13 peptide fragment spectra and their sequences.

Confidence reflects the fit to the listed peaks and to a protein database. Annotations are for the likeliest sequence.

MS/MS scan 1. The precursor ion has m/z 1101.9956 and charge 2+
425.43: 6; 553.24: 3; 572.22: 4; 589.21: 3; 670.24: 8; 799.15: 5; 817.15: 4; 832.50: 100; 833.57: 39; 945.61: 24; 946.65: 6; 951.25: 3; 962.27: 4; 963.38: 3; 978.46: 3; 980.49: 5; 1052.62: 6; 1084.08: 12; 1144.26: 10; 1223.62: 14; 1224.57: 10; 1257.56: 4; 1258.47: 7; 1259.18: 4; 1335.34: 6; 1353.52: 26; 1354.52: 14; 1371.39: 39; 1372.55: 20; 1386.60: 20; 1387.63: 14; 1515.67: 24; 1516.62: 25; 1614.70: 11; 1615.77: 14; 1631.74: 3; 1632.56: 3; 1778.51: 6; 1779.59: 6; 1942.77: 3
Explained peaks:
y3 +YSR	425.43
y4 +F	572.22
y6 +PY	832.50
y7 +L	945.61
y9 +DY	1223.62
y10 +Y	1386.60
y11 +E	1515.67
y12 +V	1614.70
b6	589.21
b8 +VE	817.15
b9 +Y	980.49
b11 +DY	1258.47
b12 +L	1371.39
b14 +PY	1631.74
b15 +F	1778.51
b7-H2O	670.24
b9-H2O	962.27
b12-H2O	1353.52
y6 iso1	833.57
y7 iso1	946.65
y9 iso1	1224.57
b12-H2O iso1	1354.52
b12 iso1	1372.55
y10 iso1	1387.63
y11 iso1	1516.62
y12 iso1	1615.77
b14 iso1	1632.56
b15 iso1	1779.59
Ranking:
1) ESGESVVEYDYLPYFYSR, high, 90%
PTMs: none; Theoretical neutral mass: 2201.9793 Da; Stretches of unproven order: E1-V6, D10-Y11, P13-Y14, Y16-R18

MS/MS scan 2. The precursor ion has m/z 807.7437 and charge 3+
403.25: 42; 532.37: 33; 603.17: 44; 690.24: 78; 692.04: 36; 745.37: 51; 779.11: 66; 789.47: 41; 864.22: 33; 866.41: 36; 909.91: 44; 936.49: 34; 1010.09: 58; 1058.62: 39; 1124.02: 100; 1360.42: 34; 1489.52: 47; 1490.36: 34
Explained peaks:
y3 +DIR	403.25
y4 +E	532.37
y5 +A	603.17
y6 +S	690.24
y14(2+)	779.11
b6	692.04
b8 +TA	864.22
b13	1360.42
b14 +E	1489.52
b14(2+)	745.37
b16(2+) +LE	866.41
b17(2+) +S	909.91
b19(2+) +AE	1010.09
b21(2+) +DI	1124.02
b18-H2O(2+)	936.49
b20-H2O(2+)	1058.62
b14 iso1	1490.36
Ranking:
1) ALSQYETALQIAAELESAEDIR, high, 90%
PTMs: none; Theoretical neutral mass: 2420.2071 Da; Stretches of unproven order: A1-E6, T7-A8, L9-A13, L15-E16, D20-I21

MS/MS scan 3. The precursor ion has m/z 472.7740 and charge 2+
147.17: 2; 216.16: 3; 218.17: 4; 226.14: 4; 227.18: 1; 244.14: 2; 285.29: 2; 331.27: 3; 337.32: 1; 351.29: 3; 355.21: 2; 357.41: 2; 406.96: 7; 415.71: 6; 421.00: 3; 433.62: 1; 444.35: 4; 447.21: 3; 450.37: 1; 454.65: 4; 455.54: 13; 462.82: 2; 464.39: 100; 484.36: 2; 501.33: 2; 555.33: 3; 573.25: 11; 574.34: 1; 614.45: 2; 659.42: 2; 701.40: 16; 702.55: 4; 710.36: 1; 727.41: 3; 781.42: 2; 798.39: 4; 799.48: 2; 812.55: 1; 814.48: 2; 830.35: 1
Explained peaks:
y1 +K	147.17
y2 +A	218.17
y3 +L	331.27
y4 +I	444.35
y5 +E	573.25
y6 +K	701.40
y6(2+)	351.29
y7(2+) +E	415.71
b2 +NE	244.14
b4 +KE	501.33
b5 +I	614.45
b6 +L	727.41
b7 +A	798.39
y5-H2O	555.33
b2-H2O	226.14
a2	216.16
y5 iso1	574.34
y6 iso1	702.55
b7 iso1	799.48
Ranking:
1) NEKEILAK, very high, 99%
PTMs: none; Theoretical neutral mass: 943.5338 Da; Source protein: Uncharacterized protein (OsJ_08332, B9F2X6); Organism: Oryza sativa; Stretches of unproven order: none

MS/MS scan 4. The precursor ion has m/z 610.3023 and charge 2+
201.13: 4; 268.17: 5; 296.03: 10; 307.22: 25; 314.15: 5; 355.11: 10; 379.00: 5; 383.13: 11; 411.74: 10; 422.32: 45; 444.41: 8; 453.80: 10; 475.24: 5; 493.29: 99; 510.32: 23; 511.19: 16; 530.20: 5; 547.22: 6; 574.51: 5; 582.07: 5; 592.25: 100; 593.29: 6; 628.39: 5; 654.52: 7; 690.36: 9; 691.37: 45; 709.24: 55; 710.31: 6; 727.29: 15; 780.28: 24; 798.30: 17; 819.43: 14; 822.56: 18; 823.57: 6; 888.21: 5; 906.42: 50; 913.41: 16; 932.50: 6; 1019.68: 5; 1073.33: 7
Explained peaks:
y2 +C[Carbamidomethyl]K	307.22
y3 +D	422.32
y4 +A	493.29
y5 +V	592.25
y6 +V	691.37
y7 +Q	819.43
y8 +S	906.42
y8(2+)	453.80
y9 +I	1019.68
y9(2+)	510.32
b2 +EA	201.13
b3 +I	314.15
b6 +SQV	628.39
b7 +V	727.29
b8 +A	798.30
b9 +D	913.41
y4-H2O	475.24
b3-H2O	296.03
b4-H2O	383.13
b7-H2O	709.24
b8-H2O	780.28
y5 iso1	593.29
Ranking:
1) EAISQVVADC[Carbamidomethyl]K, very high, 99%
PTMs: carbamidomethylation on C10; Theoretical neutral mass: 1218.5914 Da; Stretches of unproven order: E1-A2, C10-K11

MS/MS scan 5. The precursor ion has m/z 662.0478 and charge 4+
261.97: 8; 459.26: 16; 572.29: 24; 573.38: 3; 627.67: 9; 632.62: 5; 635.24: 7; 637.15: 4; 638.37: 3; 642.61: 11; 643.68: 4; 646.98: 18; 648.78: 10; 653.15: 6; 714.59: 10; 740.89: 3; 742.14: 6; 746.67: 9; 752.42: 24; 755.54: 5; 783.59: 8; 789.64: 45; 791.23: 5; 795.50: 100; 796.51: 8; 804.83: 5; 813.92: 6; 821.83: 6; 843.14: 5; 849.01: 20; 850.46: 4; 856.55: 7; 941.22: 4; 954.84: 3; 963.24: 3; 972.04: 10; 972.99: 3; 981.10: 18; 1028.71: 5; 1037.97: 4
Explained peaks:
y3 +FHR	459.26
y4 +I	572.29
y7 +NGL	856.55
y13(2+)	821.83
y15(2+) +TH	941.22
y15(3+)	627.67
y17(3+) +FL	714.59
y18(3+) +N	752.42
y19(3+) +E	795.50
y20(3+) +C[Carbamidomethyl]	849.01
b2 +TC[Carbamidomethyl]	261.97
b10(2+)	646.98
b13(2+) +NGY	813.92
b16(2+) +YNG	981.10
y19-H2O(3+)	789.64
b5-NH3	635.24
b13-H2O(2+)	804.83
b16-H2O(2+)	972.04
y4 iso1	573.38
Ranking:
1) TC[Carbamidomethyl]ENFLTHC[Carbamidomethyl]ENGYYNGLIFHR, very high, 99%
PTMs: carbamidomethylation on C2 and carbamidomethylation on C9; Theoretical neutral mass: 2644.1587 Da; Stretches of unproven order: F5-L6, T7-H8, C9-E10, N11-Y13, N15-G16, F19-R21

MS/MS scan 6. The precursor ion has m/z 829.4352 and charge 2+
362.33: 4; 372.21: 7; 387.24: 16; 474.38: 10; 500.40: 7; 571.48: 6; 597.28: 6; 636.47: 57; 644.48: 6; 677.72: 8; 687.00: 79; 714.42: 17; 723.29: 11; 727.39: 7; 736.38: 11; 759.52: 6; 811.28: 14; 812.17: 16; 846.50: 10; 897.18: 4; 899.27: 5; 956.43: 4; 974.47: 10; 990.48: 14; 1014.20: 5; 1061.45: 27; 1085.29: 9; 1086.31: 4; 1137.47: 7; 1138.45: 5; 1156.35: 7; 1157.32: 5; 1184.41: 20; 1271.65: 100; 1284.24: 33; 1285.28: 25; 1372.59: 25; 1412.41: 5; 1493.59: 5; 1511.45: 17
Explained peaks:
y4	474.38
y6 +AV	644.48
y7 +D	759.52
y8 +S	846.50
y9 +Q	974.47
y10 +S	1061.45
y12 +PL	1271.65
y12(2+)	636.47
y13 +T	1372.59
y13(2+)	687.00
y14(2+) +V	736.38
b4	387.24
b6 +PL	597.28
b8 +SQ	812.17
b9 +S	899.27
b10 +D	1014.20
b11 +A	1085.29
b12 +V	1184.41
b14 +DL	1412.41
b15 +V	1511.45
y9-H2O	956.43
y14-H2O(2+)	727.39
b15-H2O	1493.59
b11 iso1	1086.31
Ranking:
1) DAVTPLSQSDAVDLVK, very high, 99%
PTMs: none; Theoretical neutral mass: 1656.8570 Da; Source protein: Proteasome subunit beta (Os08g0529100, Q6ZIB4); Organism: Oryza sativa; Stretches of unproven order: D1-A2, P5-L6, D13-L14

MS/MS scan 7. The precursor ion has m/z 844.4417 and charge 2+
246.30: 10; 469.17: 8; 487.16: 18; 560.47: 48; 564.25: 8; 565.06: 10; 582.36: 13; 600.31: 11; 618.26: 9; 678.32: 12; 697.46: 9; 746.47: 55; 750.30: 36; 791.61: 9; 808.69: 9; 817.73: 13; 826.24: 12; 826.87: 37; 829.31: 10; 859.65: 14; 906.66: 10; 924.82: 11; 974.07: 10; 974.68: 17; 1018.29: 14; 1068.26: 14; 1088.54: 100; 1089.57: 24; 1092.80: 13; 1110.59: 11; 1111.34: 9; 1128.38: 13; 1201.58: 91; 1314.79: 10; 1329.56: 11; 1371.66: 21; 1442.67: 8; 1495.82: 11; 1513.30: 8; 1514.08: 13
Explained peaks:
y2 +AR	246.30
y5 +NSL	560.47
y6 +W	746.47
y7 +L	859.65
y8 +D	974.68
y9 +N	1088.54
y10 +L	1201.58
y11 +I	1314.79
y12 +G	1371.66
y13(2+) +Q	750.30
b5	487.16
b6 +L	600.31
b8 +ND	829.31
b10 +LW	1128.38
b12 +NS	1329.56
b13 +L	1442.67
b5-H2O	469.17
b6-H2O	582.36
b7-NH3	697.46
b10-H2O	1110.59
b14-H2O	1495.82
y9 iso1	1089.57
Ranking:
1) STQGILNDLWNSLAR, very high, 99%
PTMs: none; Theoretical neutral mass: 1686.8689 Da; Source protein: Inositol 5-phosphatase 3-like protein (Os02g0554300, Q0E0F7); Organism: Oryza sativa; Stretches of unproven order: S1-T2, N11-S12, A14-R15

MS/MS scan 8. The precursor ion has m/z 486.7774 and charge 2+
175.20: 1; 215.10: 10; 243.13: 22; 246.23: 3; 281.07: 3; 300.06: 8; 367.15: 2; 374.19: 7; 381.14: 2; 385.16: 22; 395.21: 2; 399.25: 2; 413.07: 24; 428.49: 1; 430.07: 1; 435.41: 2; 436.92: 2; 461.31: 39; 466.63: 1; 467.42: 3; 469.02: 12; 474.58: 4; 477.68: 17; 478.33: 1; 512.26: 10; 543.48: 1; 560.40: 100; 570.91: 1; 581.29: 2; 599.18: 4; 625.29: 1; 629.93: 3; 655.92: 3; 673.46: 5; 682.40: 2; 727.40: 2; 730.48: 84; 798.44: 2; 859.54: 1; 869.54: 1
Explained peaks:
y2 +AR	246.23
y3 +Q	374.19
y4 +S	461.31
y5 +V	560.40
y6 +I	673.46
y7 +G	730.48
b2 +LE	243.13
b3 +G	300.06
b4 +I	413.07
b5 +V	512.26
b6 +S	599.18
b4-H2O	395.21
a2	215.10
a4	385.16
precursor-H2O(2+)	477.68
Ranking:
1) LEGIVSQAR, very high, 99%
PTMs: none; Theoretical neutral mass: 971.5400 Da; Source protein: Os05g0548100 protein (Os05g0548100, A0A0P0WQH2); Organism: Oryza sativa; Stretches of unproven order: L1-E2, A8-R9

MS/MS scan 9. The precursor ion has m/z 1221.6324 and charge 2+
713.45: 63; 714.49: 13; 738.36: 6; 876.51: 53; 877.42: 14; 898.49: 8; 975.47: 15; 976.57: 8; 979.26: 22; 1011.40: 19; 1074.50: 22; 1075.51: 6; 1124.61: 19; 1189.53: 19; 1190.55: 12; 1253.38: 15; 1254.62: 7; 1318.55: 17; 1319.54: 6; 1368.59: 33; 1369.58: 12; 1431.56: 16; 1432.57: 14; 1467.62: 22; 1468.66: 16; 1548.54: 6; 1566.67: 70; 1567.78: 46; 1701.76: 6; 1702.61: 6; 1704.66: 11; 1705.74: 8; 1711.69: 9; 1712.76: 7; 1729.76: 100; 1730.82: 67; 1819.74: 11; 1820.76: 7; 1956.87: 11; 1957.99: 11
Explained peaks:
y7	713.45
y8 +Y	876.51
y9 +V	975.47
y10 +V	1074.50
y11 +D	1189.53
y12 +E	1318.55
y13 +L	1431.56
y15 +C[Carbamidomethyl]I	1704.66
y16 +D	1819.74
y17 +H	1956.87
y17(2+)	979.26
b7	738.36
b8 +C[Carbamidomethyl]	898.49
b9 +I	1011.40
b10 +L	1124.61
b11 +E	1253.38
b12 +D	1368.59
b13 +V	1467.62
b14 +V	1566.67
b15 +Y	1729.76
b14-H2O	1548.54
b15-H2O	1711.69
a15	1701.76
y7 iso1	714.49
y8 iso1	877.42
y9 iso1	976.57
y10 iso1	1075.51
y11 iso1	1190.55
y12 iso1	1319.54
b12 iso1	1369.58
y13 iso1	1432.57
b13 iso1	1468.66
b14 iso1	1567.78
y15 iso1	1705.74
b15 iso1	1730.82
y16 iso1	1820.76
y17 iso1	1957.99
Ranking:
1) TLTAVHDC[Carbamidomethyl]ILEDVVYPAEIVGK, very high, 99%
PTMs: carbamidomethylation on C8; Theoretical neutral mass: 2441.2512 Da; Source protein: 40S ribosomal protein S7 (OsJ_10496, A0A8J8YQ41); Organism: Oryza sativa; Stretches of unproven order: T1-V5, P16-K22

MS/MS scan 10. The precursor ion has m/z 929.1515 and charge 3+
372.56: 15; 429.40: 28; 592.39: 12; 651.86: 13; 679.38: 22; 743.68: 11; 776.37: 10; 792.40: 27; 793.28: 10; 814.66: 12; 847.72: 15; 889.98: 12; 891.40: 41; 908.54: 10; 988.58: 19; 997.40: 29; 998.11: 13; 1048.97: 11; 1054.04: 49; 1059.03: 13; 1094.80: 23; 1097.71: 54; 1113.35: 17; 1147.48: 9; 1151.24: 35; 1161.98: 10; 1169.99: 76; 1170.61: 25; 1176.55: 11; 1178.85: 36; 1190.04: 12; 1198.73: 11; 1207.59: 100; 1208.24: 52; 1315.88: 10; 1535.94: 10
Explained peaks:
y4	429.40
y5 +Y	592.39
y6 +S	679.38
y7 +L	792.40
y8 +V	891.40
y19(2+)	1059.03
y20(2+) +A	1094.80
y21(2+) +I	1151.24
b15	1535.94
b19(2+)	997.40
b20(2+) +L	1054.04
b21(2+) +S	1097.71
b22(2+) +Y	1178.85
b19-H2O(2+)	988.58
b23-H2O(2+) or y22-H2O(2+)	1198.73
b23(2+) or y22(2+)	1207.59
y7 iso1	793.28
Ranking:
1) GSNLIIADPLTHTSDPYVVLSYGPQK, high, 90%
PTMs: none; Theoretical neutral mass: 2784.4334 Da; Source protein: Chitinase III-like protein (Os07g0500300, Q0D691); Organism: Oryza sativa; Stretches of unproven order: G1-I5, D8-D15, P16-V18, G23-K26

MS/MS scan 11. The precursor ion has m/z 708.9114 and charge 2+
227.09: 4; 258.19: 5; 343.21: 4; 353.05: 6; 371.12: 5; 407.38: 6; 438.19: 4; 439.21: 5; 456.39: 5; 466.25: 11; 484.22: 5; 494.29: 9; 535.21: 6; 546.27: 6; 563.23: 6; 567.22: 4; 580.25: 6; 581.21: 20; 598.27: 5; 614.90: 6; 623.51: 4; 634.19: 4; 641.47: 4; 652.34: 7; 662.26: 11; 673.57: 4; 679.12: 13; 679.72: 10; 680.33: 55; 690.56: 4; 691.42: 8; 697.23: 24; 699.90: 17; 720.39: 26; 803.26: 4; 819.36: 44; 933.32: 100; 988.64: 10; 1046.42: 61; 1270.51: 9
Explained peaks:
y3 +FLK	407.38
y4 +S	494.29
y6 +PE	720.39
y7 +V	819.36
y8 +N	933.32
y9 +L	1046.42
y12(2+) +GSI	652.34
b3 +LGS	258.19
b4 +I	371.12
b5 +L	484.22
b6 +N	598.27
b7 +V	697.23
b12	1270.51
y11-H2O(2+)	614.90
b4-H2O	353.05
b5-H2O	466.25
b6-NH3	581.21
b7-H2O	679.12
b7-NH3	680.33
a4	343.21
a5	456.39
precursor-H2O(2+)	699.90
Ranking:
1) LGSILNVPESFLK, very high, 99%
PTMs: none; Theoretical neutral mass: 1415.8024 Da; Stretches of unproven order: G2-S3, P8-E9, F11-L12

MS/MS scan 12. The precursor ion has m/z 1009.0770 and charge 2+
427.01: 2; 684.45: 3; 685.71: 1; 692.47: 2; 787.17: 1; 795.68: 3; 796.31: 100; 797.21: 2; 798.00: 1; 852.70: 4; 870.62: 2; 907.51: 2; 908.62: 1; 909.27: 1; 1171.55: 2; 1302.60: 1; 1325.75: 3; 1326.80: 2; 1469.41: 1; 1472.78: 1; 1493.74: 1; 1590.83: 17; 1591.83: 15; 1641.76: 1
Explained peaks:
y5	684.45
y12	1325.75
y15 +PPA	1590.83
y15(2+)	796.31
y16(2+) +I	852.70
b7	692.47
y12 iso1	1326.80
y15 iso1	1591.83
Ranking:
1) SLLIPPAPLTASGDWPLLR, high, 90%
PTMs: none; Theoretical neutral mass: 2016.1408 Da; Stretches of unproven order: S1-L3, P5-A7, P8-D14, W15-R19

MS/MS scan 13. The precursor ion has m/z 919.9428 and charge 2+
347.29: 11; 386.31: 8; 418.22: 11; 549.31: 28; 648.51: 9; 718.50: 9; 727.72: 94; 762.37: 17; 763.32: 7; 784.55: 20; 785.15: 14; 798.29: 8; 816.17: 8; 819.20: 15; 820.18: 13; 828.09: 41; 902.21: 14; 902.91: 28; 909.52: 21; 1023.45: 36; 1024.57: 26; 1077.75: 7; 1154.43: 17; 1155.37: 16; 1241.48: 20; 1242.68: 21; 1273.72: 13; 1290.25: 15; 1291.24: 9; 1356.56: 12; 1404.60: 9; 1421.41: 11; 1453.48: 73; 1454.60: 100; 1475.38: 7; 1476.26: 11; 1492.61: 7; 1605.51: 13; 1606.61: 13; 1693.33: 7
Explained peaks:
y3 +LSK	347.29
y4 +A	418.22
y5 +M	549.31
y6 +V	648.51
y7 +N	762.37
y8 +F	909.52
y9 +N	1023.45
y10 +M	1154.43
y11 +S	1241.48
y12 +D	1356.56
y13 +P	1453.48
y13(2+)	727.72
y14(2+) +N	784.55
y15(2+) +S	828.09
b4	386.31
b8	816.17
b13	1421.41
b14 +A	1492.61
b15 +L	1605.51
y13-H2O(2+)	718.50
b8-H2O	798.29
b13-NH3	1404.60
b14-NH3	1475.38
y7 iso1	763.32
y9 iso1	1024.57
b15 iso1	1606.61
Ranking:
1) IASNPDSMNFNVMALSK, very high, 99%
PTMs: none; Theoretical neutral mass: 1837.8703 Da; Stretches of unproven order: I1-A2, S16-K17

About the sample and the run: The analysed material came from Oryza sativa. Tryptic digests of cultured rice cell proteins, optionally fractionated by SCX or IEF; nanoLC-MS/MS on an LTQ Orbitrap hybrid ion trap-orbitrap. The protease used was trypsin. The instrument was LTQ Orbitrap. Fragments were measured at unit resolution, so match them within 0.5 m/z.